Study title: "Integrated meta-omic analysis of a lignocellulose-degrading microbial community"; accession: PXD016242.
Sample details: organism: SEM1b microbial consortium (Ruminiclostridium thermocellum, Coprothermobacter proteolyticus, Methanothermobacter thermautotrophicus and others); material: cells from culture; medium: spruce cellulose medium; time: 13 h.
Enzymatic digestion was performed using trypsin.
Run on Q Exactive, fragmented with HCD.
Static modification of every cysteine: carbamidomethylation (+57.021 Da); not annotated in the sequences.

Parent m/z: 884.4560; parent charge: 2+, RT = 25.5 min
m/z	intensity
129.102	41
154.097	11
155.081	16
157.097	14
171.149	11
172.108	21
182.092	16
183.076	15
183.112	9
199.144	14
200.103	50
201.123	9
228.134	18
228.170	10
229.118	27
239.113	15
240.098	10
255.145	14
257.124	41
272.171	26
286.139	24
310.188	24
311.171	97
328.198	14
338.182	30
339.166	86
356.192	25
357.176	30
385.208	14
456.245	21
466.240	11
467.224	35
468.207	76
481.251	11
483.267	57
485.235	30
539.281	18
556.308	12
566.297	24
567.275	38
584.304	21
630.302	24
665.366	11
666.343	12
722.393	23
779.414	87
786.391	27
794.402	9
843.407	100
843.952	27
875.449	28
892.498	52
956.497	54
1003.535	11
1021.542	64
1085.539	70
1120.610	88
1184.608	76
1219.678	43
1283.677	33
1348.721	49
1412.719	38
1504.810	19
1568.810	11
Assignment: QAGVEVVELGGVM(ox)PNPR - 99%
PTMs: oxidation on M13
Precursor mass error: -0.6 ppm
Share of listed intensity explained: 88%
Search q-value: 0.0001
Species: Acetivibrio thermocellus
Measured neutral mass: 1766.897 Da
Residues whose order the peaks leave open: Q1-A2, G11-V12, P14-N15, P16-R17
Fragment ions: y2 272.171, y4 483.267, y5 630.302, y7 786.391, y8 843.407, y9 956.497, y10 1085.539, y11 1184.608, y12 1283.677, y13 1412.719, y15 1568.810, b2 200.103, b3 257.124, b4 356.192, b5 485.235, b6 584.304, y2-NH3 255.145, y4-NH3 466.240, y7-CH4SO 722.393, y8-CH4SO 779.414, y9-CH4SO 892.498, y10-CH4SO 1021.542, y11-CH4SO 1120.610, y12-CH4SO 1219.678, y13-CH4SO 1348.721, y15-CH4SO 1504.810, b2-H2O 182.092, b2-NH3 183.076, b3-H2O 239.113, b3-NH3 240.098, b4-H2O 338.182, b4-NH3 339.166, b5-H2O 467.224, b5-NH3 468.207, b6-H2O 566.297, b6-NH3 567.275, b7-H2O 665.366, b7-NH3 666.343, b8-H2O 794.402, a2 172.108, a4 328.198, a6 556.308, p-H2O 2+ 875.449, internal GV-CO 129.102, internal GV 157.097, internal VV-CO 171.149, internal VV 199.144, internal VE-CO 201.123, internal AGV 228.134, internal VE 229.118, internal GVE 286.139, internal AGVE 357.176, internal GVEV 385.208